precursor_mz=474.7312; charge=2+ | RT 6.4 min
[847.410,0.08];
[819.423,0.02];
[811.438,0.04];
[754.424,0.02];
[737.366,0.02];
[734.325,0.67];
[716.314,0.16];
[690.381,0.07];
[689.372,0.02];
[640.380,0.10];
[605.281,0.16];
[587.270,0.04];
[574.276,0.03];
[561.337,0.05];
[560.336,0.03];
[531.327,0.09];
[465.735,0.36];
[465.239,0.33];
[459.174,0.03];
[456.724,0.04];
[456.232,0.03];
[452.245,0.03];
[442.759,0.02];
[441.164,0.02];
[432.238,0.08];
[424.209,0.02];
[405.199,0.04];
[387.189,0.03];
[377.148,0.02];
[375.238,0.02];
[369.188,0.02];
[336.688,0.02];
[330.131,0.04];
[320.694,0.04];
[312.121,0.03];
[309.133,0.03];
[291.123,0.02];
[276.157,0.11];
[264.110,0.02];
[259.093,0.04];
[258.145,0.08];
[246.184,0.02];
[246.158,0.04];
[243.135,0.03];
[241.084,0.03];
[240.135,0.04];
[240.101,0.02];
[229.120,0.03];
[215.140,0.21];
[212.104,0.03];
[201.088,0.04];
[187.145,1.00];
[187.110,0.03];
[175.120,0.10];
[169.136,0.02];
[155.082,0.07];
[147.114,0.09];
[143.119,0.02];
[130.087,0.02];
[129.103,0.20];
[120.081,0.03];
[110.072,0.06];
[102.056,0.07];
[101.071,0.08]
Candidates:
- TLEEAEEK (confidence 0.99)
Mods: none; Chemical formula: C39H65N9O18; From protein: DNA topoisomerase 1 (topA, A0A8S0X0G0); Observed mass: 947.448 Da; Order not fixed by the main ion series: E4-A5
Interpreted peaks: 147.114 [y1], 276.157 [y2], 405.199 [y3], 605.281 [y5], 734.325 [y6], 847.410 [y7], 424.209 [y7^2], 215.140 [b2], 129.103 [y1-18], 130.087 [y1-17], 258.145 [y2-18], 387.189 [y3-18], 587.270 [y5-18], 716.314 [y6-18], 187.145 [a2], 201.088 [EA internal], 241.084 [EE-18 internal], 243.135 [LE internal], 259.093 [EE internal], 312.121 [EEA-18 internal], 330.131 [EEA internal], 459.174 [EEAE internal], 102.056 [imm E]

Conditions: Source species: Acididesulfobacillus acetoxydans. The enzyme used for digestion was trypsin. These are HCD spectra acquired on Orbitrap Exploris 480.